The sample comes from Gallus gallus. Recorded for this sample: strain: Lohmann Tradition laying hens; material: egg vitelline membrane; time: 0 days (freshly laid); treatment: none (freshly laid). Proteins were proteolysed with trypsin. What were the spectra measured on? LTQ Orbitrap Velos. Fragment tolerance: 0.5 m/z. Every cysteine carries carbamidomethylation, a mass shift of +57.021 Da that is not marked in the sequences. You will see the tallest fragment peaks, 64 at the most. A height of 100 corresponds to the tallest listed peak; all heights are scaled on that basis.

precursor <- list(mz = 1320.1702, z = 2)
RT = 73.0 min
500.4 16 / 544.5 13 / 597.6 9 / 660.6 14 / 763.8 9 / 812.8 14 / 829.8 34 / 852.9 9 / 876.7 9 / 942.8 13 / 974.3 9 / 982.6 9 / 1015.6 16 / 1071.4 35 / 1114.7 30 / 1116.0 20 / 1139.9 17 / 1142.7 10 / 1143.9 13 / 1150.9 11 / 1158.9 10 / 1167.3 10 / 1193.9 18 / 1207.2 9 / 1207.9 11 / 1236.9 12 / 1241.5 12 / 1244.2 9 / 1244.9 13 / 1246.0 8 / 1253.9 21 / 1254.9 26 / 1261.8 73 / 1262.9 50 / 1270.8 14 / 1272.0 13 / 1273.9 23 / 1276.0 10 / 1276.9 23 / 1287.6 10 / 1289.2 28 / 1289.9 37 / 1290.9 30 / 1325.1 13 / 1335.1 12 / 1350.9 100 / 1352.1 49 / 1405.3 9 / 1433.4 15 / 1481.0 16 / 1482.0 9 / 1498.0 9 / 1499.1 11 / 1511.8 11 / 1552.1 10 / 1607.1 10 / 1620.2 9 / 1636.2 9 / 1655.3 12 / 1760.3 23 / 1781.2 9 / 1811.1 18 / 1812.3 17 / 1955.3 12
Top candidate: ASNARPPSVYVFPPPTEQLNGNQR
Estimated confidence: fairly high
Modified residues: none
Elemental formula: C116H179N35O36
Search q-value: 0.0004
Neutral mass: 2638.326 Da
Order not shown by the fragments: A1-S2, N3-R5, P7-V9, Y10-V11, P14-E17, Q18-R24
Annotated peaks: 829.8 (y7) | 1253.9 (y11) | 1350.9 (y12) | 1498.0 (y13) | 1760.3 (y15) | 1241.5 (y22^2) | 500.4 (b5) | 597.6 (b6) | 1142.7 (b11) | 1289.9 (b12) | 1811.1 (b17) | 1481.0 (y13-17) | 1015.6 (a10) | 1114.7 (a11) | 1290.9 (b12+i) | 1482.0 (y13-17+i) | 1812.3 (b17+i)